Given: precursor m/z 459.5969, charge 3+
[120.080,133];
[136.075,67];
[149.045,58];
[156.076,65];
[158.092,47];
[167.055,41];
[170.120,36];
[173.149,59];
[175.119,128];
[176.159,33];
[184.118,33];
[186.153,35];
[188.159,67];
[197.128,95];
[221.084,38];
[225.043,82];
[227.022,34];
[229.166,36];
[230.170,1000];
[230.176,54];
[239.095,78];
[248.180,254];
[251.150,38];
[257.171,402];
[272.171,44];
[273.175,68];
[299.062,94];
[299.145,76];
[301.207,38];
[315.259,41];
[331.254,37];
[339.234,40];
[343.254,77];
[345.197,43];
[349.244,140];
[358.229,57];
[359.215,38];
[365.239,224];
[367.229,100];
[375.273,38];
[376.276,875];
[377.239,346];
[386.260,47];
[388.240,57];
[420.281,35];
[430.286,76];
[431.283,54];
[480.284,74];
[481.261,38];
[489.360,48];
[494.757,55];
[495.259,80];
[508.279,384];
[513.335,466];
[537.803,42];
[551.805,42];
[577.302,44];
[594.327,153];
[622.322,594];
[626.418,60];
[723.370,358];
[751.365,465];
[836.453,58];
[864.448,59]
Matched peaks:
120.080 → imm F
230.170 → cleaved tag
251.150 → LH internal
257.171 → y2++
349.244 → a1
376.276 → y1
377.239 → b1
480.284 → a2
508.279 → b2
513.335 → y2
594.327 → a3
622.322 → b3
626.418 → y3
723.370 → a4
751.365 → b4
836.453 → a5
864.448 → b5
Candidate: [TMT6plex]-FMNELHK[TMT6plex]
Posterior probability: 0.99
Close rivals: none found
Chemical formula: C57[13C]8H103N13[15N]2O15S | Monoisotopic mass: 1375.7688 Da | Precursor error: +0.1 ppm | Explained intensity: 65% | Protein: Synaptotagmin-1 (Syt1, P21707) | Residues: 46-52 | Protein's organism: Rattus norvegicus | Stretches of unproven order: none

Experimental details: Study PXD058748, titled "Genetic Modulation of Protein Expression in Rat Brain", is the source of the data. Species sampled: Rattus norvegicus. Conditions of this sample: material: whole brain. Proteins were subjected to digestion with trypsin. Instrument used: Orbitrap Fusion. Fragmentation used: HCD.